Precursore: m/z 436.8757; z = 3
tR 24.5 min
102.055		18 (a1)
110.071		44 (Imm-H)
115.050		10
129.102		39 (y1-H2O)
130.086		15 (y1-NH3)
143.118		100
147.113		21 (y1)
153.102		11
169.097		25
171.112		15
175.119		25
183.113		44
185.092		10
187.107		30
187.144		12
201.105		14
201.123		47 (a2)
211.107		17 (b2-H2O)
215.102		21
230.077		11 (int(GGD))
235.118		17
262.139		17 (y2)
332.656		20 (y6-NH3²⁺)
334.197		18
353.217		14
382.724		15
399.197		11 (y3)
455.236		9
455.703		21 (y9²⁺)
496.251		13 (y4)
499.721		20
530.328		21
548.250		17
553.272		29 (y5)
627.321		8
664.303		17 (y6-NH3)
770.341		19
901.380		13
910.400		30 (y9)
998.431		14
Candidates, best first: {"EVGIGGDQGPHDK": 0.90}
Molecular formula: C54H85N17O21 | Backbone bonds with an ion: 6 of 12 | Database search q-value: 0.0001 | Protein: DNA-binding protein RFX5 (RFX5, P48382) | Residues: 416-428 | Measured neutral mass: 1307.605 Da

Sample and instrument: Sample: Homo sapiens. Conditions of this sample: strain: VCaP; material: prostate cancer cell line. Protease used: trypsin. These are HCD spectra acquired on Q Exactive Plus.